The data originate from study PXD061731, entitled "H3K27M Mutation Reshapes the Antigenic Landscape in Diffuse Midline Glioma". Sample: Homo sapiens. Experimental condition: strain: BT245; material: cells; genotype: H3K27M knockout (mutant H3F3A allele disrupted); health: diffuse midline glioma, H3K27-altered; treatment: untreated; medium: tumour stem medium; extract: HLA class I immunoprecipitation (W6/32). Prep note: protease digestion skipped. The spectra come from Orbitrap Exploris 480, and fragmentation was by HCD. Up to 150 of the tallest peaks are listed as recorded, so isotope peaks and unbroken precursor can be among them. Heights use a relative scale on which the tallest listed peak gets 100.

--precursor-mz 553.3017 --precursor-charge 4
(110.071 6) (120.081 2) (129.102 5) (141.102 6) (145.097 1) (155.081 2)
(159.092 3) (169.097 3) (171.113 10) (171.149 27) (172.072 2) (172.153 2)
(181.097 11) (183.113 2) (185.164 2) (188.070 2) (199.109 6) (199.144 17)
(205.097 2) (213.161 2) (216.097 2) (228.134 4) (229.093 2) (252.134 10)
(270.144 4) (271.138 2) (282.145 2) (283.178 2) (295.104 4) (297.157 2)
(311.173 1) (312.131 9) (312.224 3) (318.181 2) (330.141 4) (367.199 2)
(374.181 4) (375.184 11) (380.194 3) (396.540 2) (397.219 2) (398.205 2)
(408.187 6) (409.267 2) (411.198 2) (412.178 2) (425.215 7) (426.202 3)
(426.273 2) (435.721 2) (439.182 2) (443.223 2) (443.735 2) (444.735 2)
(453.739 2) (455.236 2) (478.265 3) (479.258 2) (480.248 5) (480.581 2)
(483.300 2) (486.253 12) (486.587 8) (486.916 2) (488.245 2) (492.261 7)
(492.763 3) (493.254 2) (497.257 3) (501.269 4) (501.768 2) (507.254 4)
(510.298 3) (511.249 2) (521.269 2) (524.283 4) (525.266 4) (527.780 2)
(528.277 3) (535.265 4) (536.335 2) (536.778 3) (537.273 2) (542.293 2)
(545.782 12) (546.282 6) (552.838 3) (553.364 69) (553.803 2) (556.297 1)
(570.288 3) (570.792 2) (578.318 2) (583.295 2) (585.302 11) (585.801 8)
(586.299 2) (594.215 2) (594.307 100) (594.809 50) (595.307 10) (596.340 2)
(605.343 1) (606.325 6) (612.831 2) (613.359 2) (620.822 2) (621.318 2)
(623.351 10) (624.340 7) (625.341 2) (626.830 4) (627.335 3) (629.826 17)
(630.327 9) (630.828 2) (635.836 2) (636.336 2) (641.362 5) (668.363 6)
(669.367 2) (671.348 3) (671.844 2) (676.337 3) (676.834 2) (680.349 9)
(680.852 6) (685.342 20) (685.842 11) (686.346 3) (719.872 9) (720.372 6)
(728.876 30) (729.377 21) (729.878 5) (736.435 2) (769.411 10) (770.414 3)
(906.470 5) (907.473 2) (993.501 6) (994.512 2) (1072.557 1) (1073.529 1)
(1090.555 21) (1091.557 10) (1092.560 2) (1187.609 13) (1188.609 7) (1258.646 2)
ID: VVLNGGTIPTAPPSHTGRHLW 0.99
PTMs: none | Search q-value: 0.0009 | Protein match: G-protein coupled receptor family C group 5 member B (GPRC5B, Q9NZH0) | Residues: 383-403
Marked peaks: 205.097 (y1) | 318.181 (y2) | 455.236 (y3) | 668.363 (y5) | 769.411 (y6) | 906.470 (y7) | 453.739 (y7^2) | 993.501 (y8) | 497.257 (y8^2) | 1090.555 (y9) | 545.782 (y9^2) | 1187.609 (y10) | 594.307 (y10^2) | 396.540 (y10^3) | 1258.646 (y11) | 629.826 (y11^2) | 680.349 (y12^2) | 728.876 (y13^2) | 486.253 (y13^3) | 671.348 (y19^3) | 199.144 (b2) | 426.273 (b4) | 641.362 (b7) | 444.735 (y7-H2O^2) | 488.245 (y8-H2O^2) | 1073.529 (y9-NH3) | 536.778 (y9-H2O^2) | 537.273 (y9-NH3^2) | 585.302 (y10-H2O^2) | 620.822 (y11-H2O^2) | 621.318 (y11-NH3^2) | 719.872 (y13-H2O^2) | 623.351 (b7-H2O) | 624.340 (b7-NH3) | 736.435 (b8-H2O) | 171.149 (a2) | 141.102 (AP-CO internal) | 169.097 (AP internal) | 171.113 (PT-CO internal) | 172.072 (NG internal) | 181.097 (PT-H2O internal) | 185.164 (VL-CO internal) | 199.109 (PT internal) | 213.161 (VL internal) | 216.097 (GGT internal) | 228.134 (LN internal) | 229.093 (NGG internal) | 252.134 (PTA-H2O internal) | 270.144 (PTA internal) | 282.145 (PPS internal) | 330.141 (NGGT internal) | 367.199 (PTAP internal) | 110.071 (H immonium) | 159.092 (W immonium) | 172.153 (a2 isotope) | 486.587 (y13^3 isotope) | 546.282 (y9^2 isotope) | 585.801 (y10-H2O^2 isotope) | 586.299 (y10-H2O^2 2nd isotope) | 594.809 (y10^2 isotope) | 595.307 (y10^2 2nd isotope) | 625.341 (b7-NH3 isotope) | 630.327 (y11^2 isotope) | 630.828 (y11^2 2nd isotope) | 669.367 (y5 isotope) | 680.852 (y12^2 isotope) | 720.372 (y13-H2O^2 isotope) | 729.377 (y13^2 isotope) | 729.878 (y13^2 2nd isotope) | 770.414 (y6 isotope) | 907.473 (y7 isotope) | 994.512 (y8 isotope) | 1091.557 (y9 isotope) | 1092.560 (y9 2nd isotope) | 1188.609 (y10 isotope)